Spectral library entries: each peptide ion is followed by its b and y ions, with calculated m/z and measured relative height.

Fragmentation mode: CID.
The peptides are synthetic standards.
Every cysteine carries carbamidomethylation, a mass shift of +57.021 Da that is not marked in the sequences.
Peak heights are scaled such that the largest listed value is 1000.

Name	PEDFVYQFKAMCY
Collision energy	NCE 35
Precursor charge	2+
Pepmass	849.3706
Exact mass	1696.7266
(342.130,470) = b3+
(410.180,10) = y6++
(473.152,70) = y3+
(474.209,30) = y7++
(489.198,180) = b4+
(544.189,40) = y4+
(588.266,270) = b5+
(613.298,20) = b10++
(672.284,340) = y5+
(678.809,50) = y10++
(736.323,50) = y11++
(751.330,220) = b6+
(758.834,270) = b12++
(800.844,30) = y12++
(819.353,430) = y6+
(879.388,190) = b7+
(947.411,230) = y7+
(1026.457,210) = b8+
(1110.475,1000) = y8+
(1154.552,140) = b9+
(1209.543,210) = y9+
(1225.589,160) = b10+
(1356.612,580) = y10+
(1471.638,120) = y11+
(1516.660,30) = b12+
(1600.681,20) = y12+
//

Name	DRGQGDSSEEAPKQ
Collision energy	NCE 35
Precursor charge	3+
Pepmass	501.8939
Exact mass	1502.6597
(147.076,52) = y1+
(186.616,31) = y3++
(229.111,10) = b4++
(272.135,21) = b2+
(275.171,52) = y2+
(286.656,42) = y5++
(315.136,31) = b6++
(329.157,21) = b3+
(351.177,62) = y6++
(358.652,42) = b7++
(372.224,573) = y3+
(394.693,94) = y7++
(402.168,73) = b8++
(438.209,94) = y8++
(443.261,406) = y4+
(457.215,458) = b4+
(466.689,469) = b9++
(495.722,177) = y9++
(514.237,62) = b5+
(524.233,73) = y10++
(531.210,375) = b10++
(566.729,1000) = b11++
(572.304,542) = y5+
(588.262,135) = y11++
(615.255,177) = b12++
(616.773,52) = y12++
(629.264,188) = b6+
(679.303,292) = b13++
(694.824,21) = y13++
(701.346,135) = y6+
(716.296,83) = b7+
(788.378,31) = y7+
(803.328,73) = b8+
(875.411,10) = y8+
(932.370,42) = b9+
(1132.450,21) = b11+
//

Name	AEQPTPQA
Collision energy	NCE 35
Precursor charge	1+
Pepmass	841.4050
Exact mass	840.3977
(315.166,610) = y3+
(329.146,50) = b3+
(416.214,10) = y4+
(426.198,30) = b4+
(513.267,1000) = y5+
(527.246,150) = b5+
(624.299,20) = b6+
(641.325,170) = y6+
(752.357,210) = b7+
(770.368,10) = y7+
//